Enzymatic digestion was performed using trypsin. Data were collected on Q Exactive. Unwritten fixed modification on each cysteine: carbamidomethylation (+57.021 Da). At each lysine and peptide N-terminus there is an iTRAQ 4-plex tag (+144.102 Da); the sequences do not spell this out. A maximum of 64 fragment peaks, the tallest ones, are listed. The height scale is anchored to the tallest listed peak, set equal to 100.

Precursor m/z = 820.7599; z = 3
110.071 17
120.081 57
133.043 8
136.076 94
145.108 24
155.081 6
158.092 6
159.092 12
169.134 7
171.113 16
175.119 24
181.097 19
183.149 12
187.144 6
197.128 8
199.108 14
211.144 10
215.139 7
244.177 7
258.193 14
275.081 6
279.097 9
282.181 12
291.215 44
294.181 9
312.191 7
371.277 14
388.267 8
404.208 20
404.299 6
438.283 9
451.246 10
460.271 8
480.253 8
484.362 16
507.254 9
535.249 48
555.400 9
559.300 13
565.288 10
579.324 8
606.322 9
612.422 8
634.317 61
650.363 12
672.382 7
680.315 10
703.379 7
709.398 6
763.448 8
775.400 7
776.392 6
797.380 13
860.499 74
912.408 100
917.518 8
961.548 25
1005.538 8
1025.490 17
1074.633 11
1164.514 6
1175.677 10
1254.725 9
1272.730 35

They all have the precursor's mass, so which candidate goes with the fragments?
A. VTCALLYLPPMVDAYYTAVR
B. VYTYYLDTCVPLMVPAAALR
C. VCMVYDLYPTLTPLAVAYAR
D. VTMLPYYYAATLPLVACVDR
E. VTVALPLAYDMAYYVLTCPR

C.

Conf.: confident
Peak assignments:
- 175.119: y1
- 480.253: y4
- 579.324: y5
- 650.363: y6
- 763.448: y7
- 860.499: y8
- 961.548: y9
- 1074.633: y10
- 1175.677: y11
- 1272.730: y12
- 244.177: b1
- 404.208: b2
- 535.249: b3
- 634.317: b4
- 797.380: b5
- 912.408: b6
- 1025.490: b7
- 158.092: y1-NH3
- 1254.725: y12-H2O
- 709.398: y13-H2O 2+
- 507.254: a3
- 606.322: a4
- 171.113: int. AV
- 181.097: int. PT-H2O
- 183.149: int. PL-CO
- 187.144: int. TL-CO
- 197.128: int. TL-H2O
- 199.108: int. PT
- 211.144: int. PL
- 215.139: int. TL
- 279.097: int. YD
- 282.181: int. PLA
- 294.181: int. PTL-H2O
- 312.191: int. PTL
- 133.043: imm(C(cam))
- 136.076: imm(Y)
- 145.108: intact tag